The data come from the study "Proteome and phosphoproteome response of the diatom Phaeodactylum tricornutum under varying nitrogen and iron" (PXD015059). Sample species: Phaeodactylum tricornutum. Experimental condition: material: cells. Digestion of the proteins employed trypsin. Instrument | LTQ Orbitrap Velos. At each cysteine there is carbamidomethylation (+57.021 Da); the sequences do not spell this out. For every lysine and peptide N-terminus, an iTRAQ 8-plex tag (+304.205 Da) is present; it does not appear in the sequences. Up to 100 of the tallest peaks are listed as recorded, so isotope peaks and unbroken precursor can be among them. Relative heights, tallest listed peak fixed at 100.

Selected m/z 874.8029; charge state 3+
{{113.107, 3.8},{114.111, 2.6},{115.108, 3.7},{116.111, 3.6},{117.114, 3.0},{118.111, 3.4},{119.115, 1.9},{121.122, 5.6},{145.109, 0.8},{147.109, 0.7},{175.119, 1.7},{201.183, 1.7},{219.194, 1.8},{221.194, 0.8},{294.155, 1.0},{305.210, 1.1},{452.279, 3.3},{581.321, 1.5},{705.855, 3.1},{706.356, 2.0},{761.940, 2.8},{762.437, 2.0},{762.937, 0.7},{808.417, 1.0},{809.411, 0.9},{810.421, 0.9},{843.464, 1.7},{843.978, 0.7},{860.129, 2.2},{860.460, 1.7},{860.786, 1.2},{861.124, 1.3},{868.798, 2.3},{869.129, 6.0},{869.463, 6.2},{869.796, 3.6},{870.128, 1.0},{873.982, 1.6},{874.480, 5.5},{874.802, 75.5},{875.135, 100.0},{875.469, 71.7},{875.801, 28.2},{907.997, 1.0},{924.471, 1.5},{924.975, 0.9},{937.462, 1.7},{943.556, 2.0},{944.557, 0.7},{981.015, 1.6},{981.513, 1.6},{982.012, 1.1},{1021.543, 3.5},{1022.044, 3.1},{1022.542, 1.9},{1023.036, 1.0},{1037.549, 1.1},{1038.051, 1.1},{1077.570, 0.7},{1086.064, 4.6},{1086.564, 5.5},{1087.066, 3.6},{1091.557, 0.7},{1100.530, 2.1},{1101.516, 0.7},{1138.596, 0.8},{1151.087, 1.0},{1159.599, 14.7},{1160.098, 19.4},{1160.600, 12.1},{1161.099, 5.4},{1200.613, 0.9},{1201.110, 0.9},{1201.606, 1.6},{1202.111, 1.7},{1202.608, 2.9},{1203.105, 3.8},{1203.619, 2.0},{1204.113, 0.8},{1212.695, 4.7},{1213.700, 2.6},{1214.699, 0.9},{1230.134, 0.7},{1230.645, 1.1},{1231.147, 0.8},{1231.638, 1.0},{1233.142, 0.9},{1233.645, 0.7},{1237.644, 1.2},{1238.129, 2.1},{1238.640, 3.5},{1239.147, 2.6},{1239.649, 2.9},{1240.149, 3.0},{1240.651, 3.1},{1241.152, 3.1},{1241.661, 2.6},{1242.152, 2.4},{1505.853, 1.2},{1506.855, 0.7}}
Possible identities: {"FENNQYPGRPATPALILSSSR": 0.99}
Mods: only the fixed ones
Formula: C109[13C]7H184N33[15N]O35
Monoisotopic mass: 2621.3869 Da
Precursor mass error: +0.0 ppm
Intensity explained: 76%
Backbone bonds with an ion: 10 of 20
Protein match: Uncharacterized protein (PTTT1_LOCUS43968, A0A8J9SUK4)
Residues: 32-52
Organism: Phaeodactylum tricornutum
Neutral mass: 2621.387 Da
Identified fragments:
mz,ion
113.107,reporter ion
114.111,reporter ion
115.108,reporter ion
116.111,reporter ion
117.114,reporter ion
118.111,reporter ion
119.115,reporter ion
121.122,reporter ion
175.119,y1
305.210,tag ion
452.279,b1
581.321,b2
705.855,b9 2+
706.356,b9 2+ iso1
761.940,y15 2+
762.437,y15 2+ iso1
762.937,y15 2+ iso2
843.464,y16 2+
868.798,precursor-H2O 3+
869.129,precursor-NH3 3+
869.463,precursor-NH3 3+ iso1
869.796,precursor-NH3 3+ iso2
870.128,precursor-NH3 3+ iso3
874.802,precursor 3+
875.135,precursor 3+ iso1
875.469,precursor 3+ iso2
875.801,precursor 3+ iso3
924.471,b14 2+
924.975,b14 2+ iso1
937.462,b5
943.556,y9
944.557,y9 iso1
981.015,b15 2+
981.513,b15 2+ iso1
982.012,b15 2+ iso2
1021.543,y19 2+
1022.044,y19 2+ iso1
1022.542,y19 2+ iso2
1023.036,y19 2+ iso3
1037.549,b16 2+
1038.051,b16 2+ iso1
1086.064,y20 2+
1086.564,y20 2+ iso1
1087.066,y20 2+ iso2
1100.530,b6
1212.695,y12
1213.700,y12 iso1
1214.699,y12 iso2
1505.853,y15-NH3
1506.855,y15-NH3 iso1